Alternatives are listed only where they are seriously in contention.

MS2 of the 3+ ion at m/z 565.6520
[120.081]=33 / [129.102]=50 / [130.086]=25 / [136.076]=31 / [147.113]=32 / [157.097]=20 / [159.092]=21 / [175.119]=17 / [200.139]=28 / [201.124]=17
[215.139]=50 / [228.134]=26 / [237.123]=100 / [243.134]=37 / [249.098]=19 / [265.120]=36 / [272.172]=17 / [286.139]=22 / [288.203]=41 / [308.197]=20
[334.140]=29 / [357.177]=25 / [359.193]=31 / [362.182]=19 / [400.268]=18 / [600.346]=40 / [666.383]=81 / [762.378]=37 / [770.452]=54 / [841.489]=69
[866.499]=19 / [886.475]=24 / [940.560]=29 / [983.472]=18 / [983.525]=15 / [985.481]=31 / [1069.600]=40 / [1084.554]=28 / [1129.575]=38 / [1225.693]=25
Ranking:
  IENLGVEVAGIAEKPR: 0.99
Mods: none | Monoisotopic mass: 1693.9363 Da | Precursor error: -1.2 ppm | Matched intensity: 36% | Bonds covered: 11 of 15 | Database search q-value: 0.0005 | Species: Spodoptera frugiperda | Neutral mass: 1693.934 Da
Marked peaks: y1 = 175.12, a2 = 215.14, VAG internal = 228.13, b2 = 243.13, y2 = 272.17, GVE internal = 286.14, b3 = 357.18, y3 = 400.27, y5 = 600.35, y7 = 770.45, y8 = 841.49, y9 = 940.56, y10 = 1069.60, y12 = 1225.69

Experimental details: The study covers Spodoptera frugiperda and Trichoplusia ni. Sample conditions: strain: Sf21; material: cells; extract: tryptic peptides, high pH reversed-phase prefractionated; method: MaxQuant Andromeda peak list, HCD FTMS. Enzymatic digestion was performed using trypsin. Fragment peaks have been charge-reduced to 1+ wherever their charge could be determined.